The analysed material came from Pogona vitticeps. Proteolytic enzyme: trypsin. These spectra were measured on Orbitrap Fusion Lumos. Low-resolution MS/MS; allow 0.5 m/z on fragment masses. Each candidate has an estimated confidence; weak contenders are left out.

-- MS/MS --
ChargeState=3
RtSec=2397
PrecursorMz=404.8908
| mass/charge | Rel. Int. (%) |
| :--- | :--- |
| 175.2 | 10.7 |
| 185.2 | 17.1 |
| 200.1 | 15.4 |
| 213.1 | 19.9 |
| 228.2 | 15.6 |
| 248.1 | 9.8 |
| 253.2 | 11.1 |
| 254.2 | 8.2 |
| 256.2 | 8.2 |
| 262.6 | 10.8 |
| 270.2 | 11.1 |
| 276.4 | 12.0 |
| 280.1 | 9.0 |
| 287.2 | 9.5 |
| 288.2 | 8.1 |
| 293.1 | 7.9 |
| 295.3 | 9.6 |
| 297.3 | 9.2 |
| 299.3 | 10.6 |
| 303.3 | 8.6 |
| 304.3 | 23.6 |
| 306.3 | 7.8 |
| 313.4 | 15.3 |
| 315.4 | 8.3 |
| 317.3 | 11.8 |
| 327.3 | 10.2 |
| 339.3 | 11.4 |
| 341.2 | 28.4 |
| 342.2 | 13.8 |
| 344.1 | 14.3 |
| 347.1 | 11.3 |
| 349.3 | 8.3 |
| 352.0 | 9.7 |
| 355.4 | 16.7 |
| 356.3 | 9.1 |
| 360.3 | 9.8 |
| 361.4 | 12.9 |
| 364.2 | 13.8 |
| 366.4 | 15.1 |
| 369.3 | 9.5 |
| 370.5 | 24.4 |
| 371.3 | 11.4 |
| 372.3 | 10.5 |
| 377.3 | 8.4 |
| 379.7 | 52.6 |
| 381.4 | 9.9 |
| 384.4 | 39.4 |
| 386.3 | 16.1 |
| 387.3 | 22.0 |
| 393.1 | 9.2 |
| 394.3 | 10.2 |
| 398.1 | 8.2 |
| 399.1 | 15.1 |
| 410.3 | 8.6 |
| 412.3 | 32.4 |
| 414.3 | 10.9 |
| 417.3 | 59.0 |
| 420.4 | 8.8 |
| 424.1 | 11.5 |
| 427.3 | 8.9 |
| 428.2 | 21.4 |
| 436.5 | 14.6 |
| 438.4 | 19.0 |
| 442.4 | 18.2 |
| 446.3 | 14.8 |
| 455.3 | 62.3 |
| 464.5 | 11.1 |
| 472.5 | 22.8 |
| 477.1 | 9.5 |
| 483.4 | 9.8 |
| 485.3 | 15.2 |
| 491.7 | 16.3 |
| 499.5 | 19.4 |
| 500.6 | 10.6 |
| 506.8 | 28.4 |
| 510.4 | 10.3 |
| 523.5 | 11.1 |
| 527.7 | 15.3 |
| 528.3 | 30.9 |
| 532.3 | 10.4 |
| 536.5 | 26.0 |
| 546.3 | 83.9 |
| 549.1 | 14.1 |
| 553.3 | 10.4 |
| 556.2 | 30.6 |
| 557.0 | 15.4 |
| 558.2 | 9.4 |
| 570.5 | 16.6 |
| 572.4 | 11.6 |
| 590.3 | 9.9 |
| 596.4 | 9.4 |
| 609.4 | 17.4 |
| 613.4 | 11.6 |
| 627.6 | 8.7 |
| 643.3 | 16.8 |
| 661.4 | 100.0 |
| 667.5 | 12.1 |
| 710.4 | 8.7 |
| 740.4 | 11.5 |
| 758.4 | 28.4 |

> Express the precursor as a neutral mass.
1211.651 Da, found by subtracting 1.00728 from the m/z and multiplying the difference by 3.

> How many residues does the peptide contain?
A total of 11 residues.

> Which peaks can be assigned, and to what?
304.3 y2+ | 417.3 y3+ | 546.3 y4+ | 661.4 y5+ | 758.4 y6+ | 379.7 y6++ | 200.1 b2+ | 384.4 b4+ | 228.2 b5++ | 667.5 b7+ | 528.3 y4-H2O+ | 295.3 b3-H2O+ | 455.3 b5+ or b9++

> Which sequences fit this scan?
1. AKLAAPDELRE [confident]

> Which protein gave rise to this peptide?
Alpha-1,4 glucan phosphorylase (PYGM, A0A6J0UG01), residues 833 to 843.

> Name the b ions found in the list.
b2, b4, b5 and b7.